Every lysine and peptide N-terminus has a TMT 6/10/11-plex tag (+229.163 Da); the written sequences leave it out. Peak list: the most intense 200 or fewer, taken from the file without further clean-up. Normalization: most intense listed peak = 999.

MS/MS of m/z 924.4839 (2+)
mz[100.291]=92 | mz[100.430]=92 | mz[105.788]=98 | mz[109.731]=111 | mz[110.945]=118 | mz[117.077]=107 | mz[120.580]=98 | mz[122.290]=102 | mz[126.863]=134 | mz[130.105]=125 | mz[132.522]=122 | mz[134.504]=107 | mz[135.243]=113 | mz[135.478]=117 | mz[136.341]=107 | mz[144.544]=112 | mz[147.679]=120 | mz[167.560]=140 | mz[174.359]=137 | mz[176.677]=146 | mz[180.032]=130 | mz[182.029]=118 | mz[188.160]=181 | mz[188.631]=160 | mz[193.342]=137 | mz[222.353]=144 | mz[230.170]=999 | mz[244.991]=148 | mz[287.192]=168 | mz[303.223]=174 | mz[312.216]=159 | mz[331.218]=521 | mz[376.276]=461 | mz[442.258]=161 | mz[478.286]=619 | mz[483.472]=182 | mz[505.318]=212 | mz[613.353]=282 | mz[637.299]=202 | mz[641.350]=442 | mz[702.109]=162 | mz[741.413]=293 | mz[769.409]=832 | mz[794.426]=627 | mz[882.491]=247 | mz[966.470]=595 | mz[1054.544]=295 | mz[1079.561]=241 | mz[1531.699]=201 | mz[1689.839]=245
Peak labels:
376.276,y1+
505.318,y2+
794.426,y4+
966.470,y6+
1079.561,y7+
331.218,b1+
478.286,b2+
641.350,b3+
769.409,b4+
882.491,b5+
1054.544,b7+
303.223,a1+
613.353,a3+
741.413,a4+
230.170,whole tag
Candidate: TFYQIGDSW(+15.99)EK
Certainty: moderate
Neutral mass: 1846.953 Da

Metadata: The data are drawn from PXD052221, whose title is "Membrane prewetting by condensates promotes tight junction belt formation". The sample comes from Canis lupus familiaris. Conditions of this sample: strain: MDCK-II. Digestion protease: trypsin. The instrument was Orbitrap Fusion Lumos.